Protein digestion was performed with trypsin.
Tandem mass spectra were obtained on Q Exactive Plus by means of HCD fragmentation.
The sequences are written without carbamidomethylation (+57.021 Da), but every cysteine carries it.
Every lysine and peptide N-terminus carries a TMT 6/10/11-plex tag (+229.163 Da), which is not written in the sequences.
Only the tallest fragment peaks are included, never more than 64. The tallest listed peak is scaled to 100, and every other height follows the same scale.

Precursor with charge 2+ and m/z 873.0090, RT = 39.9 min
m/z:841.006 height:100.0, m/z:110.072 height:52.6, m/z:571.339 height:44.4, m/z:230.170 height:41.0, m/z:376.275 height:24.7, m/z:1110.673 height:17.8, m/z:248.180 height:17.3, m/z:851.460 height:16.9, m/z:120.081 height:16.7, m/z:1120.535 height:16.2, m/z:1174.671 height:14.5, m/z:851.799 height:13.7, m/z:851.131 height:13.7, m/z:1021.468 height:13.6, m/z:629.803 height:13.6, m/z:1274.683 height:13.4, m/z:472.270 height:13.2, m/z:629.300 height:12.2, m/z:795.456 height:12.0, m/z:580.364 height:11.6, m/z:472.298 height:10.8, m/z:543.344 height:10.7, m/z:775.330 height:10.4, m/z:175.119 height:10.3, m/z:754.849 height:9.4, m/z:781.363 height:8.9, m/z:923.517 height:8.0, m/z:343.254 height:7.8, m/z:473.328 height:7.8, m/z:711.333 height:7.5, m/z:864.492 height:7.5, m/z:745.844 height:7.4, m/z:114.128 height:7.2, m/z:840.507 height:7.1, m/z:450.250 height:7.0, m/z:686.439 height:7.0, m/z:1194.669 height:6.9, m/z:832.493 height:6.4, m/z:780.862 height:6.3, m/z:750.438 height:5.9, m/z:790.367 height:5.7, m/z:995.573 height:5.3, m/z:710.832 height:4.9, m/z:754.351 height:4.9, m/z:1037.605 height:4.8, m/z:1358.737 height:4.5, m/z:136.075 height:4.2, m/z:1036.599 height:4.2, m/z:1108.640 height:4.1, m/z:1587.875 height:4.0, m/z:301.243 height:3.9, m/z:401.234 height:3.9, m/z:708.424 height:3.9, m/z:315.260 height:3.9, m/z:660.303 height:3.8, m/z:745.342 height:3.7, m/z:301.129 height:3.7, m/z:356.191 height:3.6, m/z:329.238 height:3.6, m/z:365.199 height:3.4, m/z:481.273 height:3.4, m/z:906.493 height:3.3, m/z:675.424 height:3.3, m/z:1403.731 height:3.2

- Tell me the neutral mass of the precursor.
  The calculation (m/z − 1.00728) × 2 returns 1744.003 Da.

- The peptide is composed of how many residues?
  12 residues in total.

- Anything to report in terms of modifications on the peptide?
  Yes. Modification(s): oxidation on M11.

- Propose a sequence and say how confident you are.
  GNAVPVIDLNM[Oxidation]K
How sure: very strong, 99%

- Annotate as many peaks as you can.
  [(841.006, "precursor-CH4SO++"), (571.339, "b4"), (230.170, "cleaved tag"), (376.275, "y1"), (1110.673, "y8-CH4SO"), (1174.671, "y8"), (472.270, "b3"), (543.344, "a4"), (864.492, "precursor-NH3++"), (686.439, "y4-CH4SO"), (750.438, "y4"), (995.573, "b8"), (401.234, "b2")]
Probably mixed in: EEGDDVFVHYSAIQSQGFK [z=3] - y3 580.364, b4 660.303, y4 708.424, b5 775.330, y5 795.456, y6 923.517, b7 1021.468, y7 1036.599, b8 1120.535, y9 1194.669